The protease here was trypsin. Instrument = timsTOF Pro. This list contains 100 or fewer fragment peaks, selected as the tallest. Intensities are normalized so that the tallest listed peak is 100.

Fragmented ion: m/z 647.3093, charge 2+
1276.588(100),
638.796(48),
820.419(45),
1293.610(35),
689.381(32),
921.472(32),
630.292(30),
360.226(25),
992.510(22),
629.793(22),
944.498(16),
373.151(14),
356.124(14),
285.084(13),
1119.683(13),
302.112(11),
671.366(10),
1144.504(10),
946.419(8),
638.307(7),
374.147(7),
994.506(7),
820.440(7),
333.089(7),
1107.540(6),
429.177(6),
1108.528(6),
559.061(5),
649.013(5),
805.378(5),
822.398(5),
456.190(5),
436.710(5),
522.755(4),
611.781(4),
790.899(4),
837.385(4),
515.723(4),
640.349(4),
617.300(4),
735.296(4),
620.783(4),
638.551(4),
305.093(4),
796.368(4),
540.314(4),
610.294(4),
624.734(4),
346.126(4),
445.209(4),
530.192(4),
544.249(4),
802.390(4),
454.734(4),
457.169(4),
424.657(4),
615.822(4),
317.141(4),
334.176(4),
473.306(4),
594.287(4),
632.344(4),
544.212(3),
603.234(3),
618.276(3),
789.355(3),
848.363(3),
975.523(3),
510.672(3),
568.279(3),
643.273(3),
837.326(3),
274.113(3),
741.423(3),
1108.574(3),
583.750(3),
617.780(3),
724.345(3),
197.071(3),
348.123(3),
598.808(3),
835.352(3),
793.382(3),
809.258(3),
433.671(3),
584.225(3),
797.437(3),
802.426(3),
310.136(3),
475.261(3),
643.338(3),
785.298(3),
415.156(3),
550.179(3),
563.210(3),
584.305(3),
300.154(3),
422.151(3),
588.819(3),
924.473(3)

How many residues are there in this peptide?
12 residues.

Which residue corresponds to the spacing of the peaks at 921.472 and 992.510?
Between the peaks lies a gap of 71.038, matching alanine (A), for which the residue mass is 71.037.

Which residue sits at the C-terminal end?
Lysine, symbol K.

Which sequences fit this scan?
WDATMESIGGVK 99%

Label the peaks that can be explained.
m/z 302.112: b2+
m/z 348.123: internal-MES
m/z 360.226: y4+
m/z 373.151: b3+
m/z 456.190: b4-H2O+
m/z 473.306: y5+
m/z 638.307: parent-H2O++
m/z 638.796: parent-NH3++
m/z 671.366: y7-H2O+
m/z 689.381: y7+
m/z 802.426: y8-H2O+
m/z 820.419: y8+
m/z 921.472: y9+
m/z 992.510: y10+
m/z 1107.540: y11+
m/z 1293.610: parent+

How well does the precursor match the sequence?
From the calculated m/z, 647.3108, an error of -2.3 ppm follows.

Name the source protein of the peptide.
3-ketoacyl-CoA thiolase (CCNA_00820, A0A0H3C6D4), residues 220 to 231.

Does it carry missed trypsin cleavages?
None present.

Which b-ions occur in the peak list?
b2 and b3.